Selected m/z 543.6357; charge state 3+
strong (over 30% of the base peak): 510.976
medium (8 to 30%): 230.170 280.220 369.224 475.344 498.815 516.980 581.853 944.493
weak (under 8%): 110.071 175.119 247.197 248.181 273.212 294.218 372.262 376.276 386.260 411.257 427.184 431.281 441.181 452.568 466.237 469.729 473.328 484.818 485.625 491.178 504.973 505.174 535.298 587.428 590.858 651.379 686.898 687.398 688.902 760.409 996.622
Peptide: [TMT6plex]-K[TMT6plex]PSPQPS[Phospho]PPR (prob. 0.99)
PTMs: a TMT 6/10/11-plex tag on the N-terminus, a TMT 6/10/11-plex tag on K1 and phosphorylation on S7; Formula: C64[13C]8H120N17[15N]2O21P; Monoisotopic mass: 1627.8853 Da; Precursor error: -0.0 ppm; Intensity explained: 66%
Fragment ions: precursor-H3PO4 3+ (510.976), b5 2+ (498.815), b7-H3PO4 2+ (581.853), tag ion (230.170), y3 (369.224), y9-H3PO4 (944.493), b1 2+ (294.218), y5-H3PO4 (535.298), b3 2+ (386.260), y1 (175.119), b1 (587.428), y7-H3PO4 (760.409), b5 (996.622)

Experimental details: Organism of origin: Mus musculus. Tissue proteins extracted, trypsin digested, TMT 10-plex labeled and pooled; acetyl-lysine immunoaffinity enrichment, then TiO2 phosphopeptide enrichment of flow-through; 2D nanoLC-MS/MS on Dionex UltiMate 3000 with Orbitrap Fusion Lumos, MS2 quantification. Sample conditions: strain: C57BL/6J; material: quadriceps muscle; extract: TiO2 phosphopeptide enrichment (acetyl-lysine flow-through); sex: male; mixed groups: young, aged, aged + Corylin, pooled reference. Cleaved with trypsin. Data were collected on Orbitrap Fusion Lumos.